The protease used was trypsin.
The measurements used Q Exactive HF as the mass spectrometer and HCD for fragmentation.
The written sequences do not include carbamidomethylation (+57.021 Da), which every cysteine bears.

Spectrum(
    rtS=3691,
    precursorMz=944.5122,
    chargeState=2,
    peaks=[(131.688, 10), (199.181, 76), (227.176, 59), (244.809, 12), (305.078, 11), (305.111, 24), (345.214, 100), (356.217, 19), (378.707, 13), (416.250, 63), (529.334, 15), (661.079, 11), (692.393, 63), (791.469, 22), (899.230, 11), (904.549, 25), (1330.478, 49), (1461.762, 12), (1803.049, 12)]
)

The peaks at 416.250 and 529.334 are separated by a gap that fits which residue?
Between the peaks lies a gap of 113.084, matching leucine or isoleucine (L/I), for which the residue mass is 113.084.

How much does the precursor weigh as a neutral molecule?
Taking the proton mass 1.00728 off the m/z and then multiplying by 2 gives 1887.010 Da.

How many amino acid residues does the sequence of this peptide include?
17 residues long.

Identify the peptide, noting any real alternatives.
#1 ILEANNDDVLVYIAPTK (prob. 99%)

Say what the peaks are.
199.181	a2+
227.176	b2+
345.214	y3+
356.217	b3+
416.250	y4+
529.334	y5+
692.393	y6+
791.469	y7+
904.549	y8+
1461.762	y13+

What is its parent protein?
DEAD/DEAH box helicase (SMACR_01134, A0A8S8ZM46), residues 771 to 787.

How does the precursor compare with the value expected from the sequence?
m/z calculated: 944.5067. Resulting error: +5.8 ppm.

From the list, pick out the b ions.
b2 and b3.